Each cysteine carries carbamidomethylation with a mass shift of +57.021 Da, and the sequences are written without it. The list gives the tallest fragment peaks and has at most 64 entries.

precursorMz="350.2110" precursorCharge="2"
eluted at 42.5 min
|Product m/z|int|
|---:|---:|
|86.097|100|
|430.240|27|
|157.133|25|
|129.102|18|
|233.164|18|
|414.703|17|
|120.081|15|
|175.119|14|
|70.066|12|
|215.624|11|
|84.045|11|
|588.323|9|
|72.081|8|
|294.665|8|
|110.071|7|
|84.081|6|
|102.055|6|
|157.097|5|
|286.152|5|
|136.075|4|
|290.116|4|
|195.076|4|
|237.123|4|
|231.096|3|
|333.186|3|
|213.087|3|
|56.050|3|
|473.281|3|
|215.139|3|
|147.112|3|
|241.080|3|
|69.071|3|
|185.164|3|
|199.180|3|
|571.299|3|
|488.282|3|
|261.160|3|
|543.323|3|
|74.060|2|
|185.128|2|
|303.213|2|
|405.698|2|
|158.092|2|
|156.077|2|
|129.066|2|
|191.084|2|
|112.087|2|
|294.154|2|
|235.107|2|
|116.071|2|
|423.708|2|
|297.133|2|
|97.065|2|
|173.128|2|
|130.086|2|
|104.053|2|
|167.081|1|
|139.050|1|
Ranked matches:
- GVIPTGR (prob. 75%)
Neutral mass: 698.407 Da
Fragment ions: 70.07 -> immonium P, 72.08 -> immonium V, 74.06 -> immonium T, 86.10 -> immonium L/I, 112.09 -> immonium R-NH3, 129.10 -> a2+, 157.10 -> b2+, 158.09 -> y1-NH3+, 175.12 -> y1+, 215.62 -> y4++, 333.19 -> y3+, 430.24 -> y4+, 543.32 -> y5+

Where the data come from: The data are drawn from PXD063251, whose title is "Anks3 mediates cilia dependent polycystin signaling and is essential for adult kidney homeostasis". Source organism: Mus musculus. The sample: strain: Pkd1 flox/flox; Pax8rtTA; TetOCre; material: primary kidney cell culture; extract: anti-Anks3 immunoprecipitate, 75 kDa gel band. Digested with trypsin. Instrument of acquisition: Q Exactive Plus.